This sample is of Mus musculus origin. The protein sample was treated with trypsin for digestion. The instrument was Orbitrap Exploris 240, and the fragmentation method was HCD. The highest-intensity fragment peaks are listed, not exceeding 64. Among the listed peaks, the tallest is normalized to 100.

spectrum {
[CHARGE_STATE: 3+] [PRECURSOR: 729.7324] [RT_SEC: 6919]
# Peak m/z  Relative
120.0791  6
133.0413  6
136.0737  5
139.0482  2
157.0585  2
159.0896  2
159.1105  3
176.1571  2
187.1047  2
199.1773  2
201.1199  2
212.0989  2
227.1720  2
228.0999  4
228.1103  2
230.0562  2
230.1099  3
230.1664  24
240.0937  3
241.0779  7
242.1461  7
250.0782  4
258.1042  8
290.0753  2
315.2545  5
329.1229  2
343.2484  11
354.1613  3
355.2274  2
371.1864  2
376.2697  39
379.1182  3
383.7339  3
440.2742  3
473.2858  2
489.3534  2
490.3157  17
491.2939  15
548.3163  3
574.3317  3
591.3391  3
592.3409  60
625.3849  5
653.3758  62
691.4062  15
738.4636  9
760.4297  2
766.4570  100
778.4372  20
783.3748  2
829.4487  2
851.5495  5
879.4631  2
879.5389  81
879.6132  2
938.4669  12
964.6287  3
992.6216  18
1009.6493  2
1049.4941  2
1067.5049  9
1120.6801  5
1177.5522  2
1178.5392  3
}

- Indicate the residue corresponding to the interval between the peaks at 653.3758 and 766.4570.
  Taking the difference yields 113.0812, in agreement with leucine or isoleucine (L/I), residue mass 113.0841.

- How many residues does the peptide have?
  14 residues.

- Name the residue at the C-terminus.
  Lysine, K.

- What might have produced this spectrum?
  (tmt)-IFYLLLQEC(cam)SVTDK(tmt) - 0.99

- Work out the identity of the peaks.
  120.0791 [immonium F] | 133.0413 [immonium C(cam)] | 136.0737 [immonium Y] | 159.1105 [internal-SV-CO] | 187.1047 [internal-SV] | 199.1773 [internal-LL-CO] | 201.1199 [internal-VT] | 227.1720 [internal-LL] | 230.1099 [internal-QE-CO] | 230.1664 [intact tag] | 240.0937 [internal-QE-H2O] | 242.1461 [internal-LQ] | 258.1042 [internal-QE] | 290.0753 [internal-EC(cam)] | 315.2545 [a1] | 343.2484 [b1] | 355.2274 [internal-LLQ] | 371.1864 [internal-LQE] | 376.2697 [y1] | 473.2858 [y2-H2O] | 490.3157 [b2] | 491.2939 [y2] | 574.3317 [y3-H2O] | 592.3409 [y3] | 625.3849 [a3] | 653.3758 [b3] | 691.4062 [y4] | 738.4636 [a4] | 760.4297 [y5-H2O] | 766.4570 [b4] | 778.4372 [y5] | 851.5495 [a5] | 879.5389 [b5] | 938.4669 [y6] | 964.6287 [a6] | 992.6216 [b6] | 1049.4941 [y7-H2O] | 1067.5049 [y7] | 1120.6801 [b7] | 1177.5522 [y8-H2O] | 1178.5392 [y8-NH3]